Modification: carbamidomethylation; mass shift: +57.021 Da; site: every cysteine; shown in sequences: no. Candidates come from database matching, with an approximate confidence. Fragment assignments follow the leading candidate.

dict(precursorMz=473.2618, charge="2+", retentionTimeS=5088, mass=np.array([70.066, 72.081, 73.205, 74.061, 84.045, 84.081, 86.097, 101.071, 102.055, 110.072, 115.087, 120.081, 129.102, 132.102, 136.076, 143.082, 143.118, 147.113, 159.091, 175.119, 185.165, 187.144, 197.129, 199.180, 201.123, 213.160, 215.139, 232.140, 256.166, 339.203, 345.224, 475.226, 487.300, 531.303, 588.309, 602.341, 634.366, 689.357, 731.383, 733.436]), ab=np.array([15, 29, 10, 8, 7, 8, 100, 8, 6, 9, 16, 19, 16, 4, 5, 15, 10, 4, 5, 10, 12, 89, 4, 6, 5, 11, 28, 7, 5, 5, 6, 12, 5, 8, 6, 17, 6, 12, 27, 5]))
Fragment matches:
  74.06 a(1)
  84.05 immonium E-H2O
  86.10 immonium L/I
  102.06 immonium E
  159.09 immonium W
  175.12 y(1)
  187.14 a(2)
  197.13 b(2)-H2O
  215.14 b(2)
  232.14 y(2)
  345.22 y(3)
  531.30 y(4)
  602.34 y(5)
  731.38 y(6)
Putative IDs:
1. TLEAWLGR, probability 0.99
Molecular formula: C43H68N12O12; Monoisotopic mass: 944.5080 Da; Intensity explained: 56%; Bonds covered: 6 of 7; Observed mass: 944.509 Da; Order not fixed by the main ion series: T1-L2

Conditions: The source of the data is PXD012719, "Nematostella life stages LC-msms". Taxonomy: Nematostella vectensis. The enzyme used for digestion was trypsin. The spectra come from Q Exactive, and fragmentation was by HCD.